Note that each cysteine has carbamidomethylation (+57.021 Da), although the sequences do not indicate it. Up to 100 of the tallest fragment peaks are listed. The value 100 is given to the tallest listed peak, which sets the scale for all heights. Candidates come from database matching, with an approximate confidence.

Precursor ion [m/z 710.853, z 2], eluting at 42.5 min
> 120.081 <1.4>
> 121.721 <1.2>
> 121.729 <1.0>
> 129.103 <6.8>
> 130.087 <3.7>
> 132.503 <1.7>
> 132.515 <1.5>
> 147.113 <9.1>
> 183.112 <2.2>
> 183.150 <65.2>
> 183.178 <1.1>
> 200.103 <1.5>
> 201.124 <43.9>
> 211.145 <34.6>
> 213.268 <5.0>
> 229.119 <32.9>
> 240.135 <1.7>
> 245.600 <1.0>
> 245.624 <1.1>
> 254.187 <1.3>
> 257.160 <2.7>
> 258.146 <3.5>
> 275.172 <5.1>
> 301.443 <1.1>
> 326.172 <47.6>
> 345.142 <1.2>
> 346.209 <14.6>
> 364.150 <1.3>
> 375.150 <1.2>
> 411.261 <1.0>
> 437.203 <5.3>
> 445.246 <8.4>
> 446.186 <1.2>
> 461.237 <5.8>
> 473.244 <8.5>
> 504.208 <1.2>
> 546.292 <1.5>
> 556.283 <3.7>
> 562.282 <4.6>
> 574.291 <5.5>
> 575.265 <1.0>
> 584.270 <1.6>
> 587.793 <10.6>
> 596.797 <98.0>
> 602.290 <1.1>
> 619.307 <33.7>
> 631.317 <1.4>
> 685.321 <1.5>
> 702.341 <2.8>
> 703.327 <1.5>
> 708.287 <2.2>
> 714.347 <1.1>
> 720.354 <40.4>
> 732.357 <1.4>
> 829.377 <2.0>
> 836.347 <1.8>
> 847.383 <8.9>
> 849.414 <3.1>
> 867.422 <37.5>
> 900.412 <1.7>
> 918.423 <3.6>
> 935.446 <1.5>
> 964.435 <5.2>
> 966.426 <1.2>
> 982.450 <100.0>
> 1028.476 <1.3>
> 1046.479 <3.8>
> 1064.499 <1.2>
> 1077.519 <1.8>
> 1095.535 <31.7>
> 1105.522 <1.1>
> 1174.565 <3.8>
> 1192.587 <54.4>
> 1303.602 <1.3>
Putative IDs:
1. VEPLDFTGTDAQK, confident, 99%
Molecular formula: C62H97N15O23
Protein: Beta-hexosaminidase (hexb, A2BHD8)
Location: 449-461
Order not fixed by the main ion series: V1-E2
Identified fragments: 147.113 y(1) +K; 275.172 y(2) +Q; 346.209 y(3) +A; 461.237 y(4) +D; 562.282 y(5) +T; 619.307 y(6) +G; 720.354 y(7) +T; 867.422 y(8) +F; 982.450 y(9) +D; 1095.535 y(10) +L; 1192.587 y(11) +P; 596.797 y(11)^2; 229.119 b(2) +VE; 326.172 b(3) +P; 129.103 y(1)-H2O; 130.087 y(1)-NH3; 257.160 y(2)-H2O; 258.146 y(2)-NH3; 703.327 y(7)-NH3; 849.414 y(8)-H2O; 964.435 y(9)-H2O; 1077.519 y(10)-H2O; 587.793 y(11)-H2O^2; 201.124 a(2); 702.341 p-NH3^2; 183.150 PL-CO internal; 200.103 AQ internal; 211.145 PL internal; 345.142 GTDA internal; 364.150 DFT internal; 375.150 TGTD internal; 473.244 PLDF internal; 574.291 PLDFT internal; 120.081 imm. F

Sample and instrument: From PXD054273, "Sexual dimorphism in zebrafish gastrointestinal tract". This one is from Danio rerio. Recorded for this sample: material: gastrointestinal tract. Protease used: trypsin. MS/MS on Q Exactive HF, fragmentation by HCD.